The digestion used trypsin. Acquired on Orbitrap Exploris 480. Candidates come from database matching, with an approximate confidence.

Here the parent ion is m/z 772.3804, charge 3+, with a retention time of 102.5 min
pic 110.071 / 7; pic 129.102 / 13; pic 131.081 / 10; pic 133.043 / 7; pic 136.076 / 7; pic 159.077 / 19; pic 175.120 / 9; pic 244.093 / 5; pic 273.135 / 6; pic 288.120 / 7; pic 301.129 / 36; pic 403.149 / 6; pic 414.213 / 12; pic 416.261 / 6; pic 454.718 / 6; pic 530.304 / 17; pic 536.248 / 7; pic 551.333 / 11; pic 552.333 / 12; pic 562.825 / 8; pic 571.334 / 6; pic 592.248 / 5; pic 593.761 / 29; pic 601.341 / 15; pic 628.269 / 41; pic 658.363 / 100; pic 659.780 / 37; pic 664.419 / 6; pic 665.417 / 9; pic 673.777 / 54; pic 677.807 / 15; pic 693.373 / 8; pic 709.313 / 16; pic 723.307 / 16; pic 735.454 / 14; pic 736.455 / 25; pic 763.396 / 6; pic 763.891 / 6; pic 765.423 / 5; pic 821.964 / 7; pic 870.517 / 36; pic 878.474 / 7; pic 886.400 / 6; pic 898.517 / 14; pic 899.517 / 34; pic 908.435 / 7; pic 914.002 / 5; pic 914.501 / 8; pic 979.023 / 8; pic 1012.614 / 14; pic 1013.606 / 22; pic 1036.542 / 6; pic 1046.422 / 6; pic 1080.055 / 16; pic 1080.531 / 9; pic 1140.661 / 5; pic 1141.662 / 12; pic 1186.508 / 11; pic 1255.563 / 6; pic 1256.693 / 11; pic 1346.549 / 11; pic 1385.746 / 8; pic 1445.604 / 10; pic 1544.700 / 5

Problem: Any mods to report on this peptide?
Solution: Yes. Reportable: carbamidomethylation on C10.

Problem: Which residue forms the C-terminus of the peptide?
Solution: Arginine, i.e. R.

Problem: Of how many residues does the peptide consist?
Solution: The peptide has 21 residues.

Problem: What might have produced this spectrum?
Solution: YHIIDHEYDC(cam)VVIGAGGAGLR
How sure: 99%
Lower-ranked matches: none

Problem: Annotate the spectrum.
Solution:
immonium H: 110.07
immonium C(cam): 133.04
immonium Y: 136.08
y1: 175.12
a2: 273.14
b2: 301.13
b3: 414.21
y4: 416.26
b7^2+: 454.72
y6: 530.30
b8^2+: 536.25
b9^2+: 593.76
y7: 601.34
y8: 658.36
b10^2+: 673.78
b11^2+: 723.31
y10: 870.52
y17-NH3^2+: 886.40
b9: 1186.51
b10: 1346.55
b11: 1445.60
Probably co-isolated: SAEDQLYAITFRK, 2+, precursor 771.40. Ions: b2 159.08, b3 288.12, b4 403.15, y4 551.33, y5 664.42, y6 735.45, y7 898.52